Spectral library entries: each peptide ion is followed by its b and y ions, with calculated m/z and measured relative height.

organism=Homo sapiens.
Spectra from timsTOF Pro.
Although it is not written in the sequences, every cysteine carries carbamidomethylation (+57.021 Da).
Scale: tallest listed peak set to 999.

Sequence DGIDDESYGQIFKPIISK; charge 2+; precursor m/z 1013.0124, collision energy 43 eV
557.366 475 y5+
645.236 144 b6+
685.461 381 y6+
732.268 530 b7+
832.529 563 y7+
1130.693 144 y10+
1468.659 999 b13+

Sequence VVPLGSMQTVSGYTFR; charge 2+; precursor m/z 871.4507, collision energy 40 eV
296.197 999 b3+
730.352 586 y6+
829.420 766 y7+
913.481 577 b9+
930.468 551 y8+
1012.550 241 b10+
1058.526 560 y9+
1189.567 181 y10+
1333.620 207 y12+

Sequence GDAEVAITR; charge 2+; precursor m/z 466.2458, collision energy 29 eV
373.135 731 b4+
389.251 749 y3+
460.288 999 y4+
559.356 473 y5+
656.325 669 b7+
688.399 348 y6+
757.373 214 b8+

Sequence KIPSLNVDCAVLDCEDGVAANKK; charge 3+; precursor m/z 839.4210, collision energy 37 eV
242.186 902 b2+
531.325 575 y5+
539.355 539 b5+
546.261 911 y10++
603.775 990 y11++
655.860 371 b12++
687.415 822 y7+
802.442 663 y8+
989.454 548 y18++
1027.524 159 b9+
1091.515 336 y10+
1098.561 831 b10+
1138.038 999 y21++
1185.575 380 b22++
1197.630 159 b11+
1206.542 654 y11+
1319.626 256 y12+

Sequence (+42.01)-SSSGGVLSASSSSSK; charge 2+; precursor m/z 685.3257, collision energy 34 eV
630.309 685 b7+
717.341 999 b8+
875.411 967 b10+
962.443 580 b11+
1066.537 387 y12+
1153.570 314 y13+

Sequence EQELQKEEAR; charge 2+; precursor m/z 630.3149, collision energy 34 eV
500.235 989 b4+
504.241 685 y4+
628.294 742 b5+
632.336 790 y5+
760.395 932 y6+
873.479 999 y7+
1002.521 400 y8+

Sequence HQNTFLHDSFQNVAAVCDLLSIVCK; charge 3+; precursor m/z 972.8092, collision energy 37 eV
606.328 900 y5+
674.852 719 y12++
735.331 946 b12++
784.866 999 b13++
855.903 711 b15++
905.437 863 b16++
947.523 961 y8+
1107.554 530 y9+
1206.622 310 y10+

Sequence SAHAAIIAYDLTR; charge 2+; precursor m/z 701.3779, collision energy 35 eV
296.135 979 b3+
367.172 878 b4+
438.210 767 b5+
504.278 596 y4+
667.341 605 y5+
738.378 434 y6+
851.462 565 y7+
1035.583 999 y9+

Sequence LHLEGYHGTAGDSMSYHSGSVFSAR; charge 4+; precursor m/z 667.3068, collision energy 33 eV
364.234 53 b3+
454.225 298 b8++
474.238 685 y9++
480.257 276 y4+
493.277 627 b4+
599.286 516 y11++
713.362 824 b6+
723.378 999 y7+
778.844 632 b15++
794.346 808 y15++
810.410 718 y8+
907.442 308 b8+
908.900 654 y18++
947.469 839 y9+
1008.490 399 b9+
1110.533 622 y10+

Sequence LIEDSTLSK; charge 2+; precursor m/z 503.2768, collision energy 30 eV
347.229 552 y3+
535.309 228 y5+
650.336 433 y6+
779.378 999 y7+
892.462 461 y8+